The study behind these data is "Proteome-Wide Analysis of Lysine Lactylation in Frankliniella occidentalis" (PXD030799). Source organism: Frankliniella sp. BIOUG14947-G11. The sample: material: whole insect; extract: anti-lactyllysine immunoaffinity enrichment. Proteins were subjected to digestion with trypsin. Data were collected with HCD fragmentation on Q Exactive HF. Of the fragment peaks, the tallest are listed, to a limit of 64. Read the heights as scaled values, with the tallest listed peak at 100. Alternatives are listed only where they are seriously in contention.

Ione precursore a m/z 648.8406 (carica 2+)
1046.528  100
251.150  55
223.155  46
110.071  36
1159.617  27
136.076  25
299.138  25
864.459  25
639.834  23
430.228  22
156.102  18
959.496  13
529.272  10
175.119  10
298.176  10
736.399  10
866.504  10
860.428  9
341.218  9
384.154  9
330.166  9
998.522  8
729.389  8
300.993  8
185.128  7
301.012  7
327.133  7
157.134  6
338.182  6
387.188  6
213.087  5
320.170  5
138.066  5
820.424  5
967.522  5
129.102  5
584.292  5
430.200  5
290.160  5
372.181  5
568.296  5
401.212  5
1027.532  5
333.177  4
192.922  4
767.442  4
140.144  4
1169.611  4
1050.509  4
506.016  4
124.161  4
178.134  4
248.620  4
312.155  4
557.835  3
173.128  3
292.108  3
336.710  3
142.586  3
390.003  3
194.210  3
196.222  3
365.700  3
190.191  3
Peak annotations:
175.119 y1 +R
401.212 y3 +PE
529.272 y5 +GA
729.389 y6 +K[Lactyl]
860.428 y7 +M
959.496 y8 +V
1046.528 y9 +S
1159.617 y10 +L
251.150 b2 +HL
338.182 b3 +S
320.170 b3-H2O
223.155 a2
639.834 prec-H2O++
110.071 imm H
Best match: HLSVMK[Lactyl]GAPER
Estimated confidence: good, 90%
Runners-up: -
Molecular formula: C55H93N17O17S
Theoretical neutral mass: 1295.6656 Da
Cleavages seen: 8 of 10
Order not shown by the fragments: G7-A8, P9-E10